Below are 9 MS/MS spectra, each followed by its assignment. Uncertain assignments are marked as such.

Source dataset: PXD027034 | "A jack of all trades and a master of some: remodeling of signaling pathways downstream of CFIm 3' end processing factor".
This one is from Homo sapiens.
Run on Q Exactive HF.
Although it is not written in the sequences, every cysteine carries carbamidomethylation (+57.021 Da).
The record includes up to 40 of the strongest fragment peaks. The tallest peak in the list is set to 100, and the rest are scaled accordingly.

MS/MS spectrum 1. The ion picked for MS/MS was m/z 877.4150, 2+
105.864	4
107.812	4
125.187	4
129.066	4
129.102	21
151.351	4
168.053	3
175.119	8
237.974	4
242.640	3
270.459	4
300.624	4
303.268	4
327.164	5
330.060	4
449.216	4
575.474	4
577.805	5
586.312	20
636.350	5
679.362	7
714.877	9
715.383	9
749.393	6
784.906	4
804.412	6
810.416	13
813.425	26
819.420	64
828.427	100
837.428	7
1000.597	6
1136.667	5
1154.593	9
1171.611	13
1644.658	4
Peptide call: unknown

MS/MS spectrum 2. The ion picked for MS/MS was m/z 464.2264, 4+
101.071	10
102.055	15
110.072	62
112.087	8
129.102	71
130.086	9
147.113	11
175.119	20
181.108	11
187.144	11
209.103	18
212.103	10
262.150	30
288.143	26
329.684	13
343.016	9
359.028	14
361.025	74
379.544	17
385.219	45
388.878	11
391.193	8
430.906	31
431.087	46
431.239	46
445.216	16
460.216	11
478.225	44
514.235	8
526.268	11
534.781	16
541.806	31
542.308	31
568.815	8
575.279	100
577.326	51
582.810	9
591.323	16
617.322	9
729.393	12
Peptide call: SRSNS(ph)KSKPNLPSESR - toss-up; or SRSNSKS(ph)KPNLPSESR - long shot; or S(ph)RSNSKSKPNLPSESR - long shot; or SRS(ph)NSKSKPNLPSESR - long shot
Organism: Homo sapiens
Labelled peaks (best match):
102.06,immonium E
112.09,immonium R-NH3
175.12,y_1
262.15,y_2
288.14,y_5++
391.19,y_3
445.22,b_4
460.22,y_4-H2O
478.23,y_4
514.24,b_5-H3PO4
534.78,b_10-H3PO4++
575.28,y_5
591.32,b_11-H3PO4++

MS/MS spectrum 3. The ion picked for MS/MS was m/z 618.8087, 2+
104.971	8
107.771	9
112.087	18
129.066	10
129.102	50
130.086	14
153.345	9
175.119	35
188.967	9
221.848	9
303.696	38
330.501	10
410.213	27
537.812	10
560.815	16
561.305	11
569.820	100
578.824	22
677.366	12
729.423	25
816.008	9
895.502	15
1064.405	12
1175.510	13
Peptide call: unknown

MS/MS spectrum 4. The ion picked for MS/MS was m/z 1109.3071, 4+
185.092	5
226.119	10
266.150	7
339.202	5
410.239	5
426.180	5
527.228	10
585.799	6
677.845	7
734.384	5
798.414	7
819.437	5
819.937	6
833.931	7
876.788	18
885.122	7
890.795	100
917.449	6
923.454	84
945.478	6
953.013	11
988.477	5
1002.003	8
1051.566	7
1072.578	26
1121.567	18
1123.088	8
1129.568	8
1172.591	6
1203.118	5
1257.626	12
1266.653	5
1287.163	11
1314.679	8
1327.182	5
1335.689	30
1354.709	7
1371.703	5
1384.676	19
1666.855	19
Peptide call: unassigned

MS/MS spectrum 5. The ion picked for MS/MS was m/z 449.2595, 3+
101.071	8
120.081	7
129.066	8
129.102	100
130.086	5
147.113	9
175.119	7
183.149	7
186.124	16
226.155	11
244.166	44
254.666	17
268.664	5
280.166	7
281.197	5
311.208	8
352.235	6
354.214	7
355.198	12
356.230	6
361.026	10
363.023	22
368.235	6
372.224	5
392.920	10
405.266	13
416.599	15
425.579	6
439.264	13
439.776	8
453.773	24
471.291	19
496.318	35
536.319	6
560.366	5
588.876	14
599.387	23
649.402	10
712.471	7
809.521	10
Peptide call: AGKLS(ph)PLKVQPK - near certain
Organism: Homo sapiens
Order not fixed by the main ion series: K3-S5
Labelled peaks:
101.07,a_2
120.08,b_3-H2O++
129.07,b_2
129.10,y_1-H2O
130.09,y_1-NH3
147.11,y_1
186.12,internal-GK
226.16,y_2-H2O
244.17,y_2
268.66,b_6-H3PO4++
352.24,b_4-H2O
354.21,y_3-H2O
355.20,y_3-NH3
356.23,internal-KVQ
372.22,y_3
405.27,y_7++
416.60,precursor-H3PO4+++
425.58,y_11+++
439.26,b_5-H3PO4
439.78,y_8-H3PO4++
471.29,y_4
496.32,y_9-H3PO4++
536.32,b_6-H3PO4
560.37,y_10-H3PO4++
588.88,y_11-H3PO4++
599.39,y_5
649.40,b_7-H3PO4
712.47,y_6
809.52,y_7

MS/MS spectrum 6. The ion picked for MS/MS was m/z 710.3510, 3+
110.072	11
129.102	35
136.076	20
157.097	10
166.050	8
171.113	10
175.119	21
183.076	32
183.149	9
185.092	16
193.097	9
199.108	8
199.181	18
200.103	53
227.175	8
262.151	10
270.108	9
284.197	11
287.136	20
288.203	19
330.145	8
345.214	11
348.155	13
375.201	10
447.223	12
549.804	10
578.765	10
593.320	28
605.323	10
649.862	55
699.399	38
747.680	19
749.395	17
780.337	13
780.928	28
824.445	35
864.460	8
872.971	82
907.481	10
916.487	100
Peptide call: AQSPSYVISTGVS(ph)PSRGSLR - toss-up; or AQSPSYVISTGVSPSRGS(ph)LR - long shot; or AQSPSYVISTGVSPS(ph)RGSLR - long shot; or AQSPSYVIST(ph)GVSPSRGSLR - long shot
Organism: Homo sapiens
Labelled peaks (best match):
129.10,internal-GV-CO
136.08,immonium Y
157.10,internal-GV
175.12,y_1
183.08,b_2-NH3
185.09,internal-SP
200.10,b_2
270.11,b_3-NH3
287.14,b_3
288.20,y_2
330.15,internal-PSY-H2O
348.16,internal-PSY
447.22,internal-PSYV
549.80,y_11-H3PO4++
593.32,y_12-H3PO4++
649.86,y_13-H3PO4++
699.40,y_14-H3PO4++
780.93,y_15-H3PO4++
824.45,y_16-H3PO4++
864.46,y_16-H2O++
872.97,y_17-H3PO4++
916.49,y_18-H3PO4++

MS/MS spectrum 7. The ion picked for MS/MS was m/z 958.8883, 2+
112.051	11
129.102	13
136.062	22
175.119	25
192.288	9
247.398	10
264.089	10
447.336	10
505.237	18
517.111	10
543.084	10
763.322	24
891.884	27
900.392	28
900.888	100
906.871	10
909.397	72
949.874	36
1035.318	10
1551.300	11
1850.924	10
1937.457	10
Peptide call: unidentified

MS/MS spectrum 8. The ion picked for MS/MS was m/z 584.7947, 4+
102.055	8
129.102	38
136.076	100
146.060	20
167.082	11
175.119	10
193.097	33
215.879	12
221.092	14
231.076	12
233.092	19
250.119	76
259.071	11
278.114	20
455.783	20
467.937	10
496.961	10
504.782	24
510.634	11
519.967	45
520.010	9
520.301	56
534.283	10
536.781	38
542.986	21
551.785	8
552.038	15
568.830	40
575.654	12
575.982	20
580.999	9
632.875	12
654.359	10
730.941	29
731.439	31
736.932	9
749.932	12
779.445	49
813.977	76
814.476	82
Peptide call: no reliable match

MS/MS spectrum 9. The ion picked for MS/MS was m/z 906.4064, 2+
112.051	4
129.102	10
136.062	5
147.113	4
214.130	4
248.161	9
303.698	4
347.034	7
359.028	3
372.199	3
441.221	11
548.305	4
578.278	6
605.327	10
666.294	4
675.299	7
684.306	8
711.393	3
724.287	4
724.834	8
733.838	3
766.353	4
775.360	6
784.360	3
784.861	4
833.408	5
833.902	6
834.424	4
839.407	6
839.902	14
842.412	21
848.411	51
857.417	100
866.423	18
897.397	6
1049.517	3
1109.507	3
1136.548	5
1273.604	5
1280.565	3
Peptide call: GRASS(ph)HSSQTQGGGSVTK - very likely; or GRAS(ph)SHSSQTQGGGSVTK - long shot
Organism: Homo sapiens
Order not fixed by the main ion series: G1-R2, A3-S4, S8-Q9, T10-Q11, G13-V16
Labelled peaks (best match):
129.10,y_1-H2O
147.11,y_1
214.13,b_2
248.16,y_2
372.20,b_4
441.22,b_5-H3PO4
548.31,y_6
578.28,b_6-H3PO4
605.33,y_7
684.31,b_15-H3PO4++
724.29,b_15-H2O++
733.84,b_16-H3PO4++
784.36,b_17-H3PO4++
784.86,b_17-H3PO4++ 13C
834.42,y_9
857.42,precursor-H3PO4++
897.40,precursor-H2O++
1049.52,y_11
1109.51,b_11-H3PO4
1136.55,y_12
1273.60,y_13
1280.57,b_14-H3PO4